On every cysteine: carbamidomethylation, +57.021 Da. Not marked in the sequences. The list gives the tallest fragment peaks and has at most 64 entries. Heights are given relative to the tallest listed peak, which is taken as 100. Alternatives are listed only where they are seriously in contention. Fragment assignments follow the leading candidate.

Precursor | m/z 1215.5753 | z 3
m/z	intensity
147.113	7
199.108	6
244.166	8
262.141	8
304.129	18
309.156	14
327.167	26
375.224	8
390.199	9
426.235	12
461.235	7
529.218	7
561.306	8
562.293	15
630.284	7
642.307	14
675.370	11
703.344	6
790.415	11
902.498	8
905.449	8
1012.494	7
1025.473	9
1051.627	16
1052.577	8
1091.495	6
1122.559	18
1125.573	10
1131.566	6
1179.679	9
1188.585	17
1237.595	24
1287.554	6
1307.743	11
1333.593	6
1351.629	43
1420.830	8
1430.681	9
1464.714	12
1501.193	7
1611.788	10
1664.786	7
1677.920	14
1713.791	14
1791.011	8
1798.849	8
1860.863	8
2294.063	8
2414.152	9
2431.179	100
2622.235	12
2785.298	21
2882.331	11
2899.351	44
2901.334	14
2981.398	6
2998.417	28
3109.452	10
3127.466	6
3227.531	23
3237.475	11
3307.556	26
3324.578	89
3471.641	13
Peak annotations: y1 (147.113) | y2 (262.141) | y3 (375.224) | y4 (561.306) | y6 (790.415) | y9 (1122.559) | y10 (1237.595) | y13 (1611.788) | y17++ (1025.473) | b20 (2294.063) | b3-H2O (304.129) | b6-H2O (630.284) | internal PTQ-H2O (309.156) | internal PTQ (327.167) | internal PTQV (426.235) | internal PTQVNY (703.344)
Best match: SSFPTQVNYLVDLMHDADFINN[Deamidated]AFNTQWLDK, fair or SSFPTQVNYLVDLMHDADFINNAFN[Deamidated]TQWLDK, speculative
Localization is not certain.
Source protein: Acetyl-CoA carboxylase (pod-2, H2L0M0) | Neutral mass: 3643.704 Da

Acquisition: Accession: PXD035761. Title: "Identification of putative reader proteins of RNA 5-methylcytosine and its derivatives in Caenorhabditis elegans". Sample: Caenorhabditis elegans. Recorded for this sample: material: whole worm lysate, RNA bait pulldown; time: gravid adult; medium: NGM plates with E. coli HB101. Protein digestion was performed with trypsin. The mass spectrometer was Q Exactive. Note that fragments of known charge are reported as if singly charged.